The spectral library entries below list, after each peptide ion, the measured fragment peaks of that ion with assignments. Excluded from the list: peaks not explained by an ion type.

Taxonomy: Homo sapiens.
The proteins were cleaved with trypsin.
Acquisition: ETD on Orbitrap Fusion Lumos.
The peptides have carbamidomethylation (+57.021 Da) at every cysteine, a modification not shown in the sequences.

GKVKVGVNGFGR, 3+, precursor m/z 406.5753
```
  (159.100,71) <z1>
  (175.119,7) <y1>
  (203.150,40) <c2>
  (216.121,17) <z2>
  (232.140,2) <y2>
  (302.218,41) <c3>
  (363.190,62) <z3>
  (420.211,39) <z4>
  (430.313,53) <c4>
  (436.230,4) <y4>
  (529.382,50) <c5>
  (534.254,66) <z5>
  (550.273,5) <y5>
  (572.839,79) <z11(2+)>
  (633.322,47) <z6>
  (649.340,3) <y6>
  (685.471,71) <c7>
  (690.344,45) <z7>
  (706.362,14) <y7>
  (789.412,46) <z8>
  (799.514,41) <c8>
  (805.430,8) <y8>
  (856.535,63) <c9>
  (917.506,38) <z9>
  (1003.603,22) <c10>
  (1016.574,40) <z10>
  (1032.593,17) <y10>
  (1060.624,100) <c11>
  (1144.670,6) <z11>
  (1145.676,50) <z11+H>
```
Confidence in the match: secure, 99%

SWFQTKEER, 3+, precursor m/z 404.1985
```
  (159.100,86) <z1>
  (288.142,29) <z2>
  (291.145,50) <c2>
  (417.185,53) <z3>
  (438.213,44) <c3>
  (461.230,14) <z7(2+)>
  (545.280,46) <z4>
  (554.271,13) <z8(2+)>
  (561.298,10) <y4>
  (566.272,31) <c4>
  (646.327,30) <z5>
  (667.319,37) <c5>
  (774.386,40) <z6>
  (790.406,9) <y6>
  (795.414,67) <c6>
  (921.455,51) <z7>
  (924.455,20) <c7>
  (937.474,8) <y7>
  (1053.498,100) <c8>
```
Confidence in the match: secure, 99%